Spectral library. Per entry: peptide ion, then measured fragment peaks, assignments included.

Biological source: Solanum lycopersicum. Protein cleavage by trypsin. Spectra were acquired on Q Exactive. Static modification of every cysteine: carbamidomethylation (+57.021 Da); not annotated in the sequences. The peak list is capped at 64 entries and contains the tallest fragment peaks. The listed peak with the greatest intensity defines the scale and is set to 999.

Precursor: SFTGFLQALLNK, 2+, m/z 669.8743
207.113: 999 a(2)
120.081: 424 immonium F
361.026: 379
235.108: 349 b(2)
261.157: 331 y(2)
799.505: 317 y(7)
558.358: 237 y(5)
374.241: 149 y(3)
359.028: 149
686.421: 143 y(6)
129.102: 131 y(1)-H2O
306.145: 119 FTG internal
1104.636: 116 y(10)
375.169: 95 b(4)-H2O
487.324: 88 y(4)
618.321: 87
1003.590: 77 y(9)
196.336: 65
Estimated confidence: confident, 99%

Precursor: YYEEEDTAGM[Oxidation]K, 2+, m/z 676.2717
136.076: 999 immonium Y
299.139: 682 a(2)
961.414: 255 y(9)-CH4SO
1025.408: 173 y(9)
327.134: 126 b(2)
832.370: 104 y(8)-CH4SO
351.170: 91 y(3)
943.399: 59
767.326: 56 y(7)
896.365: 54 y(8)
293.114: 50 YE internal
523.256: 49 y(5)
574.288: 46 y(6)-CH4SO
287.172: 42 y(3)-CH4SO
294.149: 41 y(2)
129.102: 39 y(1)-H2O
225.506: 39
265.119: 35 YE-CO internal
814.349: 35
459.257: 33 y(5)-CH4SO
422.204: 31 y(4)
456.178: 30 b(3)
147.113: 29 y(1)
299.106: 28
Estimated confidence: confident, 99%

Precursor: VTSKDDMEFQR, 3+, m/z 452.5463
129.102: 999
940.385: 575 y(7)
175.119: 350 y(1)
450.245: 274 y(3)
825.358: 251 y(6)
710.328: 225 y(5)
579.289: 218 y(4)
145.097: 214
110.072: 197
120.081: 194 immonium F
173.129: 185 a(2)
534.742: 150 y(8)(2+)
128.107: 139
173.092: 132
216.134: 125 SK internal
232.112: 109
416.211: 96
201.123: 93 b(2)
303.179: 92 y(2)
143.118: 88
187.145: 85
286.151: 82 y(2)-NH3
147.112: 80
130.086: 72
578.259: 72 y(9)(2+)
1068.481: 70 y(8)
136.076: 69
215.139: 69
155.081: 58
629.287: 39 y(10)(2+) isotope
774.359: 38
226.118: 38
475.241: 37
526.231: 34 y(8)-NH3(2+)
662.355: 34
561.289: 33
129.066: 33
628.782: 33 y(10)(2+)
244.168: 33
131.082: 31
424.304: 31
197.129: 30
602.285: 30
556.345: 30
161.092: 30
646.300: 29 b(6)
734.385: 28
922.373: 28 y(7)-H2O
185.092: 28
923.359: 28 y(7)-NH3
139.086: 26
171.113: 25
547.234: 25
158.092: 25 y(1)-NH3
446.189: 24 SKDD internal
359.159: 24 KDD internal
501.226: 24
169.134: 24
244.130: 23 KD internal
611.264: 23
443.244: 23
504.291: 23
214.154: 23
116.071: 22
Estimated confidence: confident, 99%